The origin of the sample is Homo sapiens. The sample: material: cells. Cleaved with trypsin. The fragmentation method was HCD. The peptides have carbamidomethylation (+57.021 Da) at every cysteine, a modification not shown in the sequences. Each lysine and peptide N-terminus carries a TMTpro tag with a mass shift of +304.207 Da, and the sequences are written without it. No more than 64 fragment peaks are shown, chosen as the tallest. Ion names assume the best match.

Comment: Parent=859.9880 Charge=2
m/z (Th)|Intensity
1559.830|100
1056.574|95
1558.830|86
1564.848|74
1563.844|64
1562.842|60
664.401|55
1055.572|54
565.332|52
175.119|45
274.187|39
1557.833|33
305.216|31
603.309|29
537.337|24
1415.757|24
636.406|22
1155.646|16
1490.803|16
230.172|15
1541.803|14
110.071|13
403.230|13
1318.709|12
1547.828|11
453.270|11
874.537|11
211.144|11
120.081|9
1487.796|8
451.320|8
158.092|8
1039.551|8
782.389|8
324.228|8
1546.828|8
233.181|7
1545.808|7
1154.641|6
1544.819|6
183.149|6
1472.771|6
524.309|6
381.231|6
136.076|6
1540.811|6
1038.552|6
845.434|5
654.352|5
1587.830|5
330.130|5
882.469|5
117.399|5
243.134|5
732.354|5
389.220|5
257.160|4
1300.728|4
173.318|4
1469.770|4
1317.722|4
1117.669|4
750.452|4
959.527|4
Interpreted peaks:
- immonium Y, 136.076
- y1-NH3, 158.092
- y1, 175.119
- y2-NH3, 257.160
- y2, 274.187
- cleaved tag, 305.216
- PLL internal, 324.228
- EAE internal, 330.130
- y3, 403.230
- PLLE internal, 453.270
- PLLEA internal, 524.309
- a2, 537.337
- b2, 565.332
- y5, 603.309
- a3, 636.406
- b3, 664.401
- y6, 732.354
- y7, 845.434
- b5, 874.537
- y9-NH3, 1038.552
- y9, 1055.572
- y10, 1154.641
Ranking: {"PYVPLLEAEEVR": "99%"}
Molecular formula: C73[13C]7H128N16[15N]2O23
Share of listed intensity explained: 36%
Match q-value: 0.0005
Source protein: ATP-dependent RNA helicase DHX30 (DHX30, Q7L2E3)
Position in protein: 401-412
Protein's organism: Homo sapiens
Observed mass: 1717.961 Da